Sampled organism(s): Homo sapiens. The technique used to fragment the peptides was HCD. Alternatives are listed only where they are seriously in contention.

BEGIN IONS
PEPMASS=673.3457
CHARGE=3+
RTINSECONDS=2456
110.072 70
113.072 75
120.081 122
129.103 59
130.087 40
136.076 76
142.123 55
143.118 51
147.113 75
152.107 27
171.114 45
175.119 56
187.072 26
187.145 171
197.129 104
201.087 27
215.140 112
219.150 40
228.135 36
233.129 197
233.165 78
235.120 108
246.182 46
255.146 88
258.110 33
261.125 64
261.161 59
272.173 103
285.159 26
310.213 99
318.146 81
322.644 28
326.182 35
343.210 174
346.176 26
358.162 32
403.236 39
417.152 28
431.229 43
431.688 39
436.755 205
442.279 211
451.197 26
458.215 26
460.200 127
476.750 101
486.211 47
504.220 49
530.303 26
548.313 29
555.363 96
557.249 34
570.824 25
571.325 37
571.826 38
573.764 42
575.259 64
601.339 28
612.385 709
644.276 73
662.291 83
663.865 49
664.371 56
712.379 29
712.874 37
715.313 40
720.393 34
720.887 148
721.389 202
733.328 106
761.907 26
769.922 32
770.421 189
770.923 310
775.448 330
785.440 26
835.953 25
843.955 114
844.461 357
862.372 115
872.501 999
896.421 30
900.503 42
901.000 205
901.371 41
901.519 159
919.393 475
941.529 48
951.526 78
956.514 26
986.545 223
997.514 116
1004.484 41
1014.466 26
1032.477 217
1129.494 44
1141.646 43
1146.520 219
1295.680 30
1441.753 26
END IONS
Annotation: 175.119 is y1, 272.173 is y2, 343.210 is y3, 442.279 is y4, 555.363 is y5, 612.385 is y6, 775.448 is y7, 872.501 is y8, 436.755 is y8^2+, 986.545 is y9, 235.120 is b2, 504.220 is b5, 575.259 is b6, 662.291 is b7, 733.328 is b8, 862.372 is b9, 431.688 is b9^2+, 919.393 is b10, 460.200 is b10^2+, 1032.477 is b11, 1146.520 is b12, 573.764 is b12^2+, 255.146 is y2-NH3, 326.182 is y3-NH3, 486.211 is b5-H2O, 557.249 is b6-H2O, 644.276 is b7-H2O, 322.644 is b7-H2O^2+, 715.313 is b8-H2O, 358.162 is b8-H2O^2+, 451.197 is b10-H2O^2+, 1014.466 is b11-H2O, 1129.494 is b12-NH3, 1004.484 is a11, 143.118 is int(GL-CO), 171.114 is int(GL), 187.072 is int(DA), 201.087 is int(AE), 228.135 is int(LN), 233.129 is int(PY-CO), 258.110 is int(AEG), 261.125 is int(PY), 285.159 is int(GLN), 318.146 is int(PYG), 431.229 is int(PYGL), 530.303 is int(PYGLV), 601.339 is int(PYGLVA), 110.072 is imm H, 136.076 is imm Y
Leading candidate: PHGPDASAEGLNPYGLVAPR (0.98)
Formula: C89H136N26O28
Monoisotopic mass: 2017.0017 Da
Mass error: +6.7 ppm
Source protein: Fermitin family homolog 3 (FERMT3, Q86UX7)
Protein's organism: Homo sapiens
Precursor neutral mass: 2017.015 Da
Residues whose order the peaks leave open: P1-H2, G3-D5